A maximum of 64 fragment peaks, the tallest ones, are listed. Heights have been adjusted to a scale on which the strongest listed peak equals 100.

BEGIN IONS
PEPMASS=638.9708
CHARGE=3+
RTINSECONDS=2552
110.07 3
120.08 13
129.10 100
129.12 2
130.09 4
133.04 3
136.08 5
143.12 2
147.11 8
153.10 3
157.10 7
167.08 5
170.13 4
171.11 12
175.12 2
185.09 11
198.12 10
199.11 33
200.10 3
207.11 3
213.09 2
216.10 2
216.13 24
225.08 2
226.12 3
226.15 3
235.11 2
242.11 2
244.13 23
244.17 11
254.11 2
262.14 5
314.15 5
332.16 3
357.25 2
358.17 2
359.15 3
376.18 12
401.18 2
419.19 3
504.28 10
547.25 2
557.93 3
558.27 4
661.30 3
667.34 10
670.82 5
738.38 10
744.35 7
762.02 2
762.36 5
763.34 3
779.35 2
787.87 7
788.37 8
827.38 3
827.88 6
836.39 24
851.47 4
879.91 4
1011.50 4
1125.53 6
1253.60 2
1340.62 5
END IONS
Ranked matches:
1. [+57.0215]-VSPSFSQNC[+57.0215]LAYKNDK, 0.85
Elemental formula: C82H127N23O28S; Calculated monoisotopic mass: 1913.8942 Da; Share of listed intensity explained: 76%; Cleavages seen: 14 of 15; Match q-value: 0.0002; From protein: Autotaxin (ENPP2, Q13822); Position in protein: 659-674; Taxon: Homo sapiens
Peaks accounted for: {"120.08": "imm F", "129.10": "a1", "130.09": "y1-NH3", "133.04": "imm C(cam)", "136.08": "imm Y", "147.11": "y1", "157.10": "b1", "167.08": "internal-SP-H2O", "185.09": "internal-SP", "207.11": "internal-SF-CO", "216.10": "internal-SQ", "216.13": "a2", "226.12": "b2-H2O", "235.11": "internal-SF", "244.13": "b2", "262.14": "y2", "314.15": "internal-PSF-H2O", "332.16": "internal-PSF", "358.17": "y3-H2O", "359.15": "y3-NH3", "376.18": "y3", "419.19": "internal-SPSF", "504.28": "y4", "547.25": "internal-PSFSQ", "557.93": "y14^3", "558.27": "y14^3 isotope", "661.30": "internal-PSFSQN", "667.34": "y5", "670.82": "y11^2", "738.38": "y6", "744.35": "y12^2", "779.35": "y13-NH3^2", "787.87": "y13^2", "788.37": "y13^2 isotope", "827.38": "b14^2", "827.88": "y14-NH3^2", "836.39": "y14^2", "879.91": "y15^2", "1011.50": "y8", "1125.53": "y9", "1253.60": "y10", "1340.62": "y11"}

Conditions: Species: Homo sapiens. Experimental condition: strain: LN308 glioblastoma cell line; material: conditioned medium (secretome); medium: serum-free DMEM; extract: ethanol-precipitated proteins, tryptic digest. For digestion, trypsin was used. Instrument: Q Exactive, HCD.